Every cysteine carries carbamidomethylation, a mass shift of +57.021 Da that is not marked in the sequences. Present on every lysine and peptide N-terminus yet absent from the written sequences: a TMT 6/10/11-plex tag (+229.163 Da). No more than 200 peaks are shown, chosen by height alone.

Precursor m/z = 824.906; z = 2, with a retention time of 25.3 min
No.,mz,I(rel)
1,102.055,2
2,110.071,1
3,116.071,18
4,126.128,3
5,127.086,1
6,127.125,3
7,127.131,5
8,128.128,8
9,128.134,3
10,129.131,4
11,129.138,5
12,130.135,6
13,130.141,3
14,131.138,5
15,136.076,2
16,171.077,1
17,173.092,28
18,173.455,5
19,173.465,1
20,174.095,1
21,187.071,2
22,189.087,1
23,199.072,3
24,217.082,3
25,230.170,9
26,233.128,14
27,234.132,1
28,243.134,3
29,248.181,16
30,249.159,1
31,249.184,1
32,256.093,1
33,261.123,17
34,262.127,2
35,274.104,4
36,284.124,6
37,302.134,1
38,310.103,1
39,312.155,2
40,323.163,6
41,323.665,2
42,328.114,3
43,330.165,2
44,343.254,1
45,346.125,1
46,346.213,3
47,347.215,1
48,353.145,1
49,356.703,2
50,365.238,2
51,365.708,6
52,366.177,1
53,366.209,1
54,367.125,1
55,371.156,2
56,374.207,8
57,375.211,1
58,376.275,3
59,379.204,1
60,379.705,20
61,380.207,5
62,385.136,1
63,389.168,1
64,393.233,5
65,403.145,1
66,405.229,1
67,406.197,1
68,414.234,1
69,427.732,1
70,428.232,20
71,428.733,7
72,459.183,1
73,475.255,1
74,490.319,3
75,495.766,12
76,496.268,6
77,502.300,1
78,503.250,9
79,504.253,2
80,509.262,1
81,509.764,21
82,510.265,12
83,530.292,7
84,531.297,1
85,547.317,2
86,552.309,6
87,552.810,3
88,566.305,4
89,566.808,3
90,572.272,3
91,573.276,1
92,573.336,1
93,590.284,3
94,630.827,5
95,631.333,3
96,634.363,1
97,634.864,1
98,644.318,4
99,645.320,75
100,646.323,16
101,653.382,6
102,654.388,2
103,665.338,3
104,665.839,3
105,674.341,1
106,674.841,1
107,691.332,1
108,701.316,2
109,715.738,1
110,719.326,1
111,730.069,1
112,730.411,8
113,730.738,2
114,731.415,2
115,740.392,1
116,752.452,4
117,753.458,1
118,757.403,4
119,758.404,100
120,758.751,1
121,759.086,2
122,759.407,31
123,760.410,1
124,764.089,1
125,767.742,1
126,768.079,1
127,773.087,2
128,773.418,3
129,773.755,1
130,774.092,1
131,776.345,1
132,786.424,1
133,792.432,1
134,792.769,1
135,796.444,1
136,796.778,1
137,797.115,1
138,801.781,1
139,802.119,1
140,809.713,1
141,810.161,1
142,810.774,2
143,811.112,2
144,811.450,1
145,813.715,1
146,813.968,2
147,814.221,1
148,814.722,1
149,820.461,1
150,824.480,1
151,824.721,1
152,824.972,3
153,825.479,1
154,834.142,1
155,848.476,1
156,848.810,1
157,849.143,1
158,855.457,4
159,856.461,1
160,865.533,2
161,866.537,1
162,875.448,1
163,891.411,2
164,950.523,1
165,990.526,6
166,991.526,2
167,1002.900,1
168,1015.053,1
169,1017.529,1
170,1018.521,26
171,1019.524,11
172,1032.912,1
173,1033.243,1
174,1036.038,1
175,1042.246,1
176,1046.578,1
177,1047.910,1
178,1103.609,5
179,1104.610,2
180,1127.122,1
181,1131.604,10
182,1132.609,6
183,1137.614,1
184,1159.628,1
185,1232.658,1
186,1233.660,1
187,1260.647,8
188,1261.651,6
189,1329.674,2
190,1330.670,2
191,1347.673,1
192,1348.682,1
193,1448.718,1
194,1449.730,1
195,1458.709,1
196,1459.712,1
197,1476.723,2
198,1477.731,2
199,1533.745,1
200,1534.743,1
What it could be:
#1 YHDIPYIESEGP: 99%
PTMs: only the fixed ones; Elemental formula: C73[13C]4H110N15[15N]O24; Share of listed intensity explained: 72%; Cleavages seen: 11 of 11; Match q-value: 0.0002
Peak annotations:
116.071: y1
173.092: y2
302.134: y3
389.168: y4
891.411: y8
393.233: b1
530.292: b2
645.320: b3
758.404: b4
855.457: b5
1018.521: b6
509.764: b6++
1131.604: b7
566.305: b7++
1260.647: b8
630.827: b8++
1347.673: b9
674.341: b9++
1476.723: b10
1533.745: b11
284.124: y3-H2O
371.156: y4-H2O
776.345: y7-H2O
740.392: b4-H2O
1329.674: b9-H2O
665.338: b9-H2O++
1458.709: b10-H2O
365.238: a1
502.300: a2
730.411: a4
990.526: a6
1103.609: a7
1232.658: a8
1448.718: a10
187.071: int. EG
189.087: int. ES-CO
199.072: int. ES-H2O
217.082: int. ES
233.128: int. PY-CO
243.134: int. IE
256.093: int. SEG-H2O
261.123: int. PY
274.104: int. SEG
312.155: int. IES-H2O
328.114: int. ESE-H2O
330.165: int. IES
346.125: int. ESE
366.177: int. HDI
374.207: int. IPY
403.145: int. ESEG
406.197: int. YIE
503.250: int. PYIE
590.284: int. PYIES
719.326: int. PYIESE
102.055: imm(E)
110.071: imm(H)
136.076: imm(Y)
230.170: cleaved tag
126.128: tag reporter
127.125: tag reporter
127.131: tag reporter
128.128: tag reporter
128.134: tag reporter
129.131: tag reporter
129.138: tag reporter
130.135: tag reporter
130.141: tag reporter
131.138: tag reporter
174.095: y2 isotope
234.132: int. PY-CO isotope
262.127: int. PY isotope
375.211: int. IPY isotope
504.253: int. PYIE isotope
510.265: b6++ isotope
531.297: b2 isotope
566.808: b7++ isotope
631.333: b8++ isotope
646.323: b3 isotope
665.839: b9-H2O++ isotope
674.841: b9++ isotope
731.415: a4 isotope
759.407: b4 isotope
760.410: b4 2nd isotope
856.461: b5 isotope
991.526: a6 isotope
1019.524: b6 isotope
1104.610: a7 isotope
1132.609: b7 isotope
1233.660: a8 isotope
1261.651: b8 isotope
1330.670: b9-H2O isotope
1348.682: b9 isotope
1449.730: a10 isotope
1459.712: b10-H2O isotope
1477.731: b10 isotope
1534.743: b11 isotope

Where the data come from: Species: Homo sapiens. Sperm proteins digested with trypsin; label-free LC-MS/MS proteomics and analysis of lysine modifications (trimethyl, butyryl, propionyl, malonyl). Digest: trypsin. These are HCD spectra acquired on Orbitrap Fusion.